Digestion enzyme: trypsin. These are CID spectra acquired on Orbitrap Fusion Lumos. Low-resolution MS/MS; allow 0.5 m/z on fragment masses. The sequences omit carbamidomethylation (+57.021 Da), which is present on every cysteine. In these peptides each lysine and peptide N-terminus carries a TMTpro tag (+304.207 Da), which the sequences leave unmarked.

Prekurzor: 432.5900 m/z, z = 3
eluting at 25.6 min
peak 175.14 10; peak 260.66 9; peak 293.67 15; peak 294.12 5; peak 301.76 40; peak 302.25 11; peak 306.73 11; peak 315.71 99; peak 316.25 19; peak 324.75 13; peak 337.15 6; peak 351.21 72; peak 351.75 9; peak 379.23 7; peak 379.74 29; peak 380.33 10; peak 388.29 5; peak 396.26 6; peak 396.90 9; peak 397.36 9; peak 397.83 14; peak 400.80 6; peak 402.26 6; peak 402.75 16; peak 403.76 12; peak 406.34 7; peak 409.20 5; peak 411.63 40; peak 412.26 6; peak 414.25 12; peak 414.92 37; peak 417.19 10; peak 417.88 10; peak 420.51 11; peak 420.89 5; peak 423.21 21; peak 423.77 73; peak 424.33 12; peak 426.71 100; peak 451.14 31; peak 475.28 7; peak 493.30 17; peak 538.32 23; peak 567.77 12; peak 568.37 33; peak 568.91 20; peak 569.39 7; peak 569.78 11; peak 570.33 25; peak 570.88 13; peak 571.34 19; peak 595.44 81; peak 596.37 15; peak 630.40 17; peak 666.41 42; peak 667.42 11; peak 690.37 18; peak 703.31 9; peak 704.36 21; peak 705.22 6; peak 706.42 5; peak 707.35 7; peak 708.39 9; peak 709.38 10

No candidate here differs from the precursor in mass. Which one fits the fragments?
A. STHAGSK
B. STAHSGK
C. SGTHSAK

Answer: A
Matching the b and y ions to the spectrum gives 11 for A, 6 for B and 3 for C.

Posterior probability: 0.95
Fragment assignments:
315.71 → b3++
351.21 → b4++
379.74 → b5++
402.26 → y5++
414.25 → b6-H2O++
423.21 → b6++
426.71 → p-H2O+++
451.14 → y1
475.28 → b2-H2O
493.30 → b2
538.32 → y2
595.44 → y3
596.37 → y3 13C
630.40 → b3
666.41 → y4
667.42 → y4 13C